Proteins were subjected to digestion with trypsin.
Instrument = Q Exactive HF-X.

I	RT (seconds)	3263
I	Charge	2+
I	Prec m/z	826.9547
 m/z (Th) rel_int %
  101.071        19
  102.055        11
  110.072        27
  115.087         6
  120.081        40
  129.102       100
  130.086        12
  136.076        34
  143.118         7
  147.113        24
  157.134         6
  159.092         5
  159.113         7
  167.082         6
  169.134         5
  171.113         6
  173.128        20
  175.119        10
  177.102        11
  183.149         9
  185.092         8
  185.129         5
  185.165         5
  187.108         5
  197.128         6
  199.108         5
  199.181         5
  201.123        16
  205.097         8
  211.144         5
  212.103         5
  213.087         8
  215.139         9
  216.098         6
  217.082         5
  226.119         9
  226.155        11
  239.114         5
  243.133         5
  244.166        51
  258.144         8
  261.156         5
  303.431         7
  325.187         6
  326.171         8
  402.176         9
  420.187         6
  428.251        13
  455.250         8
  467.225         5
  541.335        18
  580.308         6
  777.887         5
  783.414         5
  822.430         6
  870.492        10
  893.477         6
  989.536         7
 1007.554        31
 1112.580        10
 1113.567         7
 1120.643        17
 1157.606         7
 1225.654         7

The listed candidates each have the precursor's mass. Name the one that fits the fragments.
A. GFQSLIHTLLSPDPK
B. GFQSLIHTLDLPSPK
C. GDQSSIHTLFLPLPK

B fits best. Number of matched b and y ions: 8 for A, 12 for B and 2 for C.

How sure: 99%
Peak identities:
129.10 y1-H2O
244.17 y2
120.08 immonium F
1007.55 y9
110.07 immonium H
147.11 y1
173.13 int SL-CO
101.07 immonium Q
541.34 y5
1120.64 y10
201.12 int SL
428.25 y4
130.09 y1-NH3
226.16 y2-H2O
177.10 a2
1112.58 b10
870.49 y8
215.14 int TL
402.18 b4-H2O
183.15 int LP-CO
326.17 int DLP
205.10 b2
185.09 int PS
1225.65 b11
989.54 y9-H2O
420.19 b4
167.08 int PS-H2O
197.13 int TL-H2O
216.10 int QS
467.23 int HTLD
239.11 int HT
211.14 int LP
783.41 b7